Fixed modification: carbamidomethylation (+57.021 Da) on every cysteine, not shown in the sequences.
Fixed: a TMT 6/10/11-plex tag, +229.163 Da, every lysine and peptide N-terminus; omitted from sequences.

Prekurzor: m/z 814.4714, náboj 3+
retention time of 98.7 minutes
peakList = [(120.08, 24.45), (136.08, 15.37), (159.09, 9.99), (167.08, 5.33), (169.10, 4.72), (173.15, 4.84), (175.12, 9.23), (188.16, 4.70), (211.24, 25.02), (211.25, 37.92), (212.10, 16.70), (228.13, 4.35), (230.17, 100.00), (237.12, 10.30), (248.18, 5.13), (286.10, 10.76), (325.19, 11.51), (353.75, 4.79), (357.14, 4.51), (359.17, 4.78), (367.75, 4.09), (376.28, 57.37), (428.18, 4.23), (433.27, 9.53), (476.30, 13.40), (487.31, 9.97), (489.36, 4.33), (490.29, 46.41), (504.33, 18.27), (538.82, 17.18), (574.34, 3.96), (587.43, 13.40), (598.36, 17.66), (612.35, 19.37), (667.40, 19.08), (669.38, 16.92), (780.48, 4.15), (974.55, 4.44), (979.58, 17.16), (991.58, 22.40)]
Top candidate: KFMNPFNLPNLYQK - high
Monoisotopic mass: 2440.3909 Da | Error: +0.6 ppm | Matched intensity: 72% | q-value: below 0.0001 | From protein: Stress-induced-phosphoprotein 1 (Stip1, Q60864) | Observed mass: 2440.392 Da | Order not fixed by the main ion series: P9-N10
Annotation: 230.17 intact tag | 376.28 y1+ | 490.29 b4++ | 120.08 immonium F | 991.58 y6+ | 612.35 b6++ | 667.40 y3+ | 504.33 y2+ | 538.82 b5++ | 979.58 b4+ | 669.38 b7++ | 212.10 internal NP | 136.08 immonium Y | 587.43 b1+ | 325.19 internal NLP | 487.31 y2-NH3+ | 433.27 b3++ | 359.17 internal NPF | 974.55 y6-NH3+ | 228.13 internal NL | 780.48 y4+ | 367.75 b2++

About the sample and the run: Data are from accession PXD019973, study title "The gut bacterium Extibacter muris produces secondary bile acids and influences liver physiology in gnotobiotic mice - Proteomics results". Species: Mus musculus. The sample: material: liver. Protein digestion was performed with trypsin. Data acquired on Q Exactive HF.